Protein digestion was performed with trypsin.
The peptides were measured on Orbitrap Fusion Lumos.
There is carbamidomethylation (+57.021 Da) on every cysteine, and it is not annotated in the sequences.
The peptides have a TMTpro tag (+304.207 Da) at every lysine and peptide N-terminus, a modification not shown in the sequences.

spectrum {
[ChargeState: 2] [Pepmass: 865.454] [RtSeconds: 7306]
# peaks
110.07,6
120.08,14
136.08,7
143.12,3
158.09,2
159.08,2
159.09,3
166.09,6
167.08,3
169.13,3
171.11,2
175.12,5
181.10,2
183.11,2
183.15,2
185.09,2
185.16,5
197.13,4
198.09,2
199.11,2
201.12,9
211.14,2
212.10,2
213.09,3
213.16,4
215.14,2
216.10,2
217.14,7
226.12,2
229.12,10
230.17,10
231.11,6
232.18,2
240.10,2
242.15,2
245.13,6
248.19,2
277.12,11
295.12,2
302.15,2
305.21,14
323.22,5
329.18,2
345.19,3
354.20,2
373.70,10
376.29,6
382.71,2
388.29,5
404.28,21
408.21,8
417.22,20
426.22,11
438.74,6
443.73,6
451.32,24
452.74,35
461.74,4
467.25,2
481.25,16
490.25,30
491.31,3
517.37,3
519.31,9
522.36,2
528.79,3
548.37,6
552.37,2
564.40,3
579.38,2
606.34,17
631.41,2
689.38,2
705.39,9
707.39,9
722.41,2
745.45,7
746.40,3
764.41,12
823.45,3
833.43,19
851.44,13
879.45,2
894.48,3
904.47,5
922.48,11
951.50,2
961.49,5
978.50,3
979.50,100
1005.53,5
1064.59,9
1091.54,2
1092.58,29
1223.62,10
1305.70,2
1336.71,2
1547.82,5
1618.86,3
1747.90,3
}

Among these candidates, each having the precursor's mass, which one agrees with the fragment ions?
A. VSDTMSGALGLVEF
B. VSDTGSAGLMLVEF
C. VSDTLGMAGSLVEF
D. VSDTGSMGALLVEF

Choice B (VSDTGSAGLMLVEF). Looking at matched b and y ions, we get 8 for A, 14 for B, 8 for C and 11 for D.

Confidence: 99%
Fragment assignments:
120.08,imm. F
143.12,int GL-28
159.08,int TG
166.09,y1
171.11,int GL
185.16,int LV-28
198.09,int GSA-18
201.12,int VE-28
213.16,int LV
216.10,int GSA
217.14,int LM-28
229.12,int VE
242.15,int AGL
245.13,int LM
277.12,y2-18
295.12,y2
302.15,int GLM
305.21,cleaved tag
329.18,int SAGL
376.29,a1
404.28,b1
491.31,b2
606.34,b3
689.38,b4-18
707.39,b4
746.40,b5-18
764.41,b5
823.45,a6
833.43,b6-18
851.44,b6
879.45,y8
894.48,a7
904.47,b7-18
922.48,b7
951.50,a8
961.49,b8-18
979.50,b8
1064.59,a9
1092.58,b9
1223.62,b10
1336.71,b11